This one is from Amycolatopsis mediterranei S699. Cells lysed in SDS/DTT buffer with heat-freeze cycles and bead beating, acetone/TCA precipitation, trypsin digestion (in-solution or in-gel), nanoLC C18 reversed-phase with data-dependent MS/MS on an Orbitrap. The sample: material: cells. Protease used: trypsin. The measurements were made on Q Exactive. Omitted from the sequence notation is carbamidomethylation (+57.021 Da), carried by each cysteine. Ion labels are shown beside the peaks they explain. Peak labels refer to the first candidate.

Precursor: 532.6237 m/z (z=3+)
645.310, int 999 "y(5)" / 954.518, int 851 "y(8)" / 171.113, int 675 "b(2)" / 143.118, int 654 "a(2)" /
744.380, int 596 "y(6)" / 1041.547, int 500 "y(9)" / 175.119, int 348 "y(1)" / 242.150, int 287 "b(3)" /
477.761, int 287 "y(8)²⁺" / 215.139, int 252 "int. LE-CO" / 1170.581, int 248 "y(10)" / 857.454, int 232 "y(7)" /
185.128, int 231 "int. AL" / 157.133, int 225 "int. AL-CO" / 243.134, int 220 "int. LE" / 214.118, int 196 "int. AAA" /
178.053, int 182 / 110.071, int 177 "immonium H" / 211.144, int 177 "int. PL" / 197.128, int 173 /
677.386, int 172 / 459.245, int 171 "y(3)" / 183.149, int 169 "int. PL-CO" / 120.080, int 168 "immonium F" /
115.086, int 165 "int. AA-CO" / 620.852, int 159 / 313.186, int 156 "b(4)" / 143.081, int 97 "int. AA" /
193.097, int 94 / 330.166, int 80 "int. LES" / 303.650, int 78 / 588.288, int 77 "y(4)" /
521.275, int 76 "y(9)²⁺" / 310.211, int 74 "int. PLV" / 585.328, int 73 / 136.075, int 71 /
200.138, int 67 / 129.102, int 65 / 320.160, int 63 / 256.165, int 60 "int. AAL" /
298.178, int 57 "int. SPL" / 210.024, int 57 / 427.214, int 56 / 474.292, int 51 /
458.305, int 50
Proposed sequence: VAAALESPLVGEFHR (prob. 0.99)
Mods: none; Elemental formula: C72H114N20O21; Mass error: +1.6 ppm; Matched intensity: 86%; Bond coverage: 12 of 14; Protein match: Glycosyl hydrolase (RAM_15145, A0A9R0NVP6); Residues: 187-201; Species: Amycolatopsis mediterranei; Neutral mass: 1594.849 Da